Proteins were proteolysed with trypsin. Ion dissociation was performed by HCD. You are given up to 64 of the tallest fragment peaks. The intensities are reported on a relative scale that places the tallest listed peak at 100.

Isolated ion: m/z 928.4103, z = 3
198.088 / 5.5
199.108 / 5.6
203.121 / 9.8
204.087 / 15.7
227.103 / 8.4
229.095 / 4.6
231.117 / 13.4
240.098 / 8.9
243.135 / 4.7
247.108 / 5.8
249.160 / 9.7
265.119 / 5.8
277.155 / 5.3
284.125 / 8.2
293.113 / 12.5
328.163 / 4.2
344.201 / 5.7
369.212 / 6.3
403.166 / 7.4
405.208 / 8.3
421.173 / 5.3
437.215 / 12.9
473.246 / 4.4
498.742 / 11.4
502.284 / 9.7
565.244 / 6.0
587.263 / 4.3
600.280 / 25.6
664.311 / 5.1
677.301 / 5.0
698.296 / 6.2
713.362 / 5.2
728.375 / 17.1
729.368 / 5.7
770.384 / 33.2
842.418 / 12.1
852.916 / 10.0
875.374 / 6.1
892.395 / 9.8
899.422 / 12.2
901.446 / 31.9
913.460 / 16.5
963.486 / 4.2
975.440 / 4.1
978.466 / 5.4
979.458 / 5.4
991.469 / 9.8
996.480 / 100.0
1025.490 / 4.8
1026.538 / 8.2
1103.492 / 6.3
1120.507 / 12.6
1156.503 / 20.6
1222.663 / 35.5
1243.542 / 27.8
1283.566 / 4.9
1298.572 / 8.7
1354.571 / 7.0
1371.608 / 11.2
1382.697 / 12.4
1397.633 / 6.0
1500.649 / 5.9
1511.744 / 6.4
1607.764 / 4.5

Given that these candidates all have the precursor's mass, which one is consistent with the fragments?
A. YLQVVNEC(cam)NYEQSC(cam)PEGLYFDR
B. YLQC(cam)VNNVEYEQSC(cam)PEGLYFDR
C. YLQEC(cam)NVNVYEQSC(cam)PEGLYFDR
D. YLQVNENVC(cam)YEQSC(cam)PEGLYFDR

B, which is YLQC(cam)VNNVEYEQSC(cam)PEGLYFDR. The b and y ions that match come to 15 for A, 19 for B, 15 for C and 15 for D.

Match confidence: confident, 99%
Fragment assignments:
437.215 → y3+
600.280 → y4+
713.362 → y5+
770.384 → y6+
899.422 → y7+
996.480 → y8+
498.742 → y8++
1156.503 → y9+
1243.542 → y10+
1371.608 → y11+
1500.649 → y12+
277.155 → b2+
405.208 → b3+
565.244 → b4+
664.311 → b5+
892.395 → b7+
991.469 → b8+
1120.507 → b9+
1283.566 → b10+
978.466 → y8-H2O+
979.458 → y8-NH3+
1354.571 → y11-NH3+
677.301 → y11-H2O++
875.374 → b7-NH3+
1103.492 → b9-NH3+
249.160 → a2+
199.108 → PE-CO internal
227.103 → PE internal
229.095 → NN internal
265.119 → EY-CO internal
284.125 → PEG internal
293.113 → EY internal
328.163 → VNN internal
421.173 → YEQ internal